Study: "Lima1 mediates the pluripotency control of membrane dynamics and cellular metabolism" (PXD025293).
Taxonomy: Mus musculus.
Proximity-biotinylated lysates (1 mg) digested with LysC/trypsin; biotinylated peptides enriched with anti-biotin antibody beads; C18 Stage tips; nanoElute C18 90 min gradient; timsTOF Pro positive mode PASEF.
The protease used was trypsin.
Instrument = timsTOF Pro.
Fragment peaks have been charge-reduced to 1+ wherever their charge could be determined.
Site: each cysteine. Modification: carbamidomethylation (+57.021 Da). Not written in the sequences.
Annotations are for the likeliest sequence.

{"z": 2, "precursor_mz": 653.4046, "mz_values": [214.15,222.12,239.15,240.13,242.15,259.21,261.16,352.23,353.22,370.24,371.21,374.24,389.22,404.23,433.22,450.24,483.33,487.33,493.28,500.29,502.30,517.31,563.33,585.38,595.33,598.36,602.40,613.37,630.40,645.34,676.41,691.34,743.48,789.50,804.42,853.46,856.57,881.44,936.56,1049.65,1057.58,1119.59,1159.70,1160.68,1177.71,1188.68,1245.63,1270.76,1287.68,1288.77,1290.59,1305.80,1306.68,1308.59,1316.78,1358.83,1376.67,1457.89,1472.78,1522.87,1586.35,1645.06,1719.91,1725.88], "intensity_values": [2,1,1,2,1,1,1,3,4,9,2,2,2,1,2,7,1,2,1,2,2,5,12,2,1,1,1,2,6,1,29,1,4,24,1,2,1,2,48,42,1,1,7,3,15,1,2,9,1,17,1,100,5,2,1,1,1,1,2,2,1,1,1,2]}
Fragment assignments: y3 (450.24), y4 (563.33), y5 (676.41), y6 (789.50), y7 (936.56), y8 (1049.65), y9 (1177.71), b3 (370.24), b4 (517.31), b5 (630.40), b6 (743.48), b7 (856.57), y3-NH3 (433.22), y9-NH3 (1160.68), b2-H2O (239.15), b2-NH3 (240.13), b3-H2O (352.23), b3-NH3 (353.22), b4-NH3 (500.29), b5-NH3 (613.37), a5 (602.40), precursor (1305.80), QI-CO internal (214.15), QI internal (242.15), IF internal (261.16), IFI internal (374.24), QIF internal (389.22), IFIL internal (487.33), QIFI internal (502.30)
Match: KQIFILLFQR
Reliability: confident, 99%
Could also be: -
PTMs: none
Formula: C64H104N16O13
Calculated mass: 1304.7969 Da
Mass error: -1.7 ppm
Source protein: Exportin-2 (Cse1l, Q9ERK4)
Protein positions: 768-777
Species: Mus musculus
Precursor neutral mass: 1304.795 Da